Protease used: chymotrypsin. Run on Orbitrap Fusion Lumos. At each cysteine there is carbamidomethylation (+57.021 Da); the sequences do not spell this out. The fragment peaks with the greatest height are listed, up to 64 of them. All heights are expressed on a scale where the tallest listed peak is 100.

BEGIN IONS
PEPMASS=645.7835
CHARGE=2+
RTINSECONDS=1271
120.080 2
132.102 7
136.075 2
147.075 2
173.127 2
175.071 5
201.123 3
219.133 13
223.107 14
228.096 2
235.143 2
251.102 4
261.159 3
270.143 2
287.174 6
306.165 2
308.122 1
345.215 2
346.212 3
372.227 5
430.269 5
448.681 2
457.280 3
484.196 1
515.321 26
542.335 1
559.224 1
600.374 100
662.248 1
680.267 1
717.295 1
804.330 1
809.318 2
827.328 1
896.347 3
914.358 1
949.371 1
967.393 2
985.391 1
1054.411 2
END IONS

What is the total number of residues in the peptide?
It has 15 residues.

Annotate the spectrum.
y1+ 132.102, y2+ 219.133, y3+ 306.165, b2+ 251.102, b3+ 308.122, b9+ 680.267, b10+ 827.328, b11+ 914.358, b12+ 985.391, y2-H2O+ 201.123, b9-H2O+ 662.248, b10-H2O+ 809.318, b11-H2O+ 896.347, b12-H2O+ 967.393, b13-H2O+ 1054.411, a2+ 223.107, immonium F 120.080, immonium Y 136.075

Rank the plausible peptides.
SYGGGSGGGFSASSL
Conf.: confident, 99%

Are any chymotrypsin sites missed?
n = 2; after Y2 and F10.

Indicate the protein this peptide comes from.
Keratin, type I cytoskeletal 9 (KRT9, P35527), residues 72 to 86.

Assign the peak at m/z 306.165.
It is y3+ at m/z 306.165: the last 3 residues (SSL), charge 1+.